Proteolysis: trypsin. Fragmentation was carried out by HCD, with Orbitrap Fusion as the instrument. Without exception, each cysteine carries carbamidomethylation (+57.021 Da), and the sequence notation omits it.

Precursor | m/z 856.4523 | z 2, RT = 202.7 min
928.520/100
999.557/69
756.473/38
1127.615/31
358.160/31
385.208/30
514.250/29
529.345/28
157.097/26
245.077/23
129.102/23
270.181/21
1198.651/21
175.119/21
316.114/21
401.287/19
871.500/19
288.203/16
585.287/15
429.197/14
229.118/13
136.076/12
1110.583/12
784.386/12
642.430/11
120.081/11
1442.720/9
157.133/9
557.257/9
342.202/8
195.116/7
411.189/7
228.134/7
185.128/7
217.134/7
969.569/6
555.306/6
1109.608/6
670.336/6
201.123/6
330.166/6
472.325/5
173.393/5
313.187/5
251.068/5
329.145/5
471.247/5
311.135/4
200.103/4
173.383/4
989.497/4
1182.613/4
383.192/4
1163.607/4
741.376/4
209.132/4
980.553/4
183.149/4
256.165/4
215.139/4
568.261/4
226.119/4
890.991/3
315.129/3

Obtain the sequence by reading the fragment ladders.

The precursor at m/z 856.4523 with charge 2+ has a neutral mass of 1710.890 Da.

y-ion series, C-terminus onward, starting at 19.018 (water plus a proton):
y1 175.119: +156.101 = R
y2 288.203: +113.084 = L/I
y3 401.287: +113.084 = L/I
y4 472.325: +71.038 = A
y5 529.345: +57.020 = G
y6 642.430: +113.085 = L/I
y7 756.473: +114.043 = N
y8 871.500: +115.027 = D
y9 928.520: +57.020 = G
y10 999.557: +71.037 = A
y11 1127.615: +128.058 = Q
y12 1198.651: +71.036 = A
y14 1442.720: +244.069 = a gap consistent with D + E, or M(+15.99) + P
From the last y ion to the intact peptide (MH+): 269.18 = a gap consistent with L/I + R

b ladder, starting at 1.007 for a proton, read from the N-terminus:
b(n) 157.097: +156.090 = a gap consistent with R, or G + V
b(n) 270.181: +113.084 = L/I
b(n) 385.208: +115.027 = D
b(n) 514.250: +129.042 = E
b(n) 585.287: +71.037 = A
b(n) 784.386: +199.099 = a gap consistent with A + Q

These steps get as far as <156.090>LDEAQAGDNLGALLR, leaving the gaps open. Read L as L or I.

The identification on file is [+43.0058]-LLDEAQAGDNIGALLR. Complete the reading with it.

The gap of 156.090 is [+43.0058]-L, calculated 156.090.
Calculated mass 1710.890 Da; observed 1710.890 Da.

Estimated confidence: 85%
Assignments: 175.119 [y1], 288.203 [y2], 401.287 [y3], 472.325 [y4], 529.345 [y5], 642.430 [y6], 756.473 [y7], 871.500 [y8], 928.520 [y9], 999.557 [y10], 1127.615 [y11], 1198.651 [y12], 1442.720 [y14], 157.097 [b1], 270.181 [b2], 385.208 [b3], 514.250 [b4], 585.287 [b5], 784.386 [b7], 1109.608 [y11-H2O], 1110.583 [y11-NH3], 555.306 [y11-H2O++], 129.102 [a1], 157.133 [internal AL-CO], 185.128 [internal AL], 200.103 [internal AQ], 201.123 [internal LD-CO], 228.134 [internal NI], 229.118 [internal LD], 245.077 [internal DE], 311.135 [internal EAQ-H2O], 316.114 [internal DEA], 329.145 [internal EAQ], 358.160 [internal LDE], 429.197 [internal LDEA]